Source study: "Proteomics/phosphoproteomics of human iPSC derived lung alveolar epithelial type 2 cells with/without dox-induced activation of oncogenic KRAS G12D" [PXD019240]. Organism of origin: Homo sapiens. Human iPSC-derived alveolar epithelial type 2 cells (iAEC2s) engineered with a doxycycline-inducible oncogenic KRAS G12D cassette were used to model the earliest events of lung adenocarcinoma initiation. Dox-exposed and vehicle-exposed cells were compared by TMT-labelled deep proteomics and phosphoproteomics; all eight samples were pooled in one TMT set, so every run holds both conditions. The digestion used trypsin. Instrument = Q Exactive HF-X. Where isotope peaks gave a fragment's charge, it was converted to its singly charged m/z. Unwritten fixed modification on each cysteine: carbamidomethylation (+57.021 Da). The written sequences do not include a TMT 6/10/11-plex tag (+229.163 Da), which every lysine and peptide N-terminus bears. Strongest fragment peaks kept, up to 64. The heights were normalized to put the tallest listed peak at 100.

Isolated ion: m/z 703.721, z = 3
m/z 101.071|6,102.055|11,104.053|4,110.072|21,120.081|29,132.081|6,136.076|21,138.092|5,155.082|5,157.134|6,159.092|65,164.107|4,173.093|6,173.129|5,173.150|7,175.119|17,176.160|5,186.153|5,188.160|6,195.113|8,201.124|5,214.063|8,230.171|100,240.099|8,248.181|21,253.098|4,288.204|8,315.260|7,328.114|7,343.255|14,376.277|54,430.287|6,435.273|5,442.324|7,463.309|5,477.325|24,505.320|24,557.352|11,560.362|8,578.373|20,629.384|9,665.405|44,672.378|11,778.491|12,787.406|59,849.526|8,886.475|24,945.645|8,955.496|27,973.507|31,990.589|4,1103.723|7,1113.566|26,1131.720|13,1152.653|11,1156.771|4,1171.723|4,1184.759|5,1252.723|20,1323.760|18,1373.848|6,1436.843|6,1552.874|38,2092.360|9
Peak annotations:
| m/z | ion |
|---|---|
| 230.17 | whole tag |
| 159.09 | immonium W |
| 787.41 | b5 |
| 376.28 | y1 |
| 665.41 | y4 |
| 973.51 | b7 |
| 955.50 | b7-18 |
| 886.48 | b6 |
| 477.33 | y2 |
| 578.37 | y3 |
| 343.26 | b1 |
| 778.49 | y5 |
| 672.38 | b4 |
| 557.35 | b3 |
| 560.36 | y3-18 |
| 849.53 | y6 |
| 315.26 | a1 |
| 442.32 | b2 |
| 173.09 | internal-TA |
| 173.13 | internal-IS-28 |
| 155.08 | internal-TA-18 |
| 201.12 | internal-IS |
Best hit: IVDDDVSWTAISTTK, firm
Modifications: only the fixed ones | Elemental formula: C88[13C]8H155N19[15N]2O31 | Calculated mass: 2108.1407 Da | Explained intensity: 55% | Cleavages seen: 13 of 14 | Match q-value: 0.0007 | From protein: BUD13 homolog (BUD13, Q9BRD0) | Position in protein: 51-65 | Protein's organism: Homo sapiens | Precursor neutral mass: 2108.141 Da | Order taken from the database: W8-T9